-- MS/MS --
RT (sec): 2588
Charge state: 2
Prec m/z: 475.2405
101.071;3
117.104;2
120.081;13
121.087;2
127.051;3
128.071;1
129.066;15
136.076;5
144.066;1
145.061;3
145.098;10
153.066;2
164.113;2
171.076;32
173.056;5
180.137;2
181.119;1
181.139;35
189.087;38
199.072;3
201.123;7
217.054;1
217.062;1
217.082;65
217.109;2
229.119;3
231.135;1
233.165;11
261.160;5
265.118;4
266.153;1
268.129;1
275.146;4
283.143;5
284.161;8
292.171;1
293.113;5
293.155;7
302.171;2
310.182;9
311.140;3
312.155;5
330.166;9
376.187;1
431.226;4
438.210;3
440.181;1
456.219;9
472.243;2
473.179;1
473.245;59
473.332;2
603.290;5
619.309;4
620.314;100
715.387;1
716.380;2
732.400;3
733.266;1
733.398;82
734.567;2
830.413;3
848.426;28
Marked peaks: y1 +R(+6) = 181.139, y2 +E = 310.182, y3 +Y = 473.245, y4 +F = 620.314, y5 +L = 733.398, y6 +D = 848.426, b2 +TD = 217.082, b3 +L = 330.166, y1-NH3 = 164.113, y2-H2O = 292.171, y2-NH3 = 293.155, y3-NH3 = 456.219, y4-NH3 = 603.290, y5-H2O = 715.387, y6-H2O = 830.413, b2-H2O = 199.072, b3-H2O = 312.155, a2 = 189.087, a3 = 302.171, int. DL-CO = 201.123, int. DL = 229.119, int. LF-CO = 233.165, int. LF = 261.160, int. YE-CO = 265.118, int. FY-CO = 283.143, int. YE = 293.113, int. FY = 311.140, int. DLF = 376.187, int. FYE = 440.181, imm F = 120.081, imm Y = 136.076
Plausible peptides:
  TDLFYER(+6), probability 0.99
Modifications: a heavy SILAC label on R7
Elemental formula: C37[13C]6H62N10O14
Intensity explained: 81%
Backbone bonds with an ion: 6 of 6
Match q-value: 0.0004
Protein: PHD finger-like domain-containing protein 5A (PHF5A, Q7RTV0)
Protein positions: 96-102
Observed mass: 948.466 Da
Residues the ladder does not order: none

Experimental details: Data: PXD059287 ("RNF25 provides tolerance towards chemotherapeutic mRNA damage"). Derived from Homo sapiens. The proteins had been digested by trypsin. Note that the data were acquired on Q Exactive Plus with HCD fragmentation.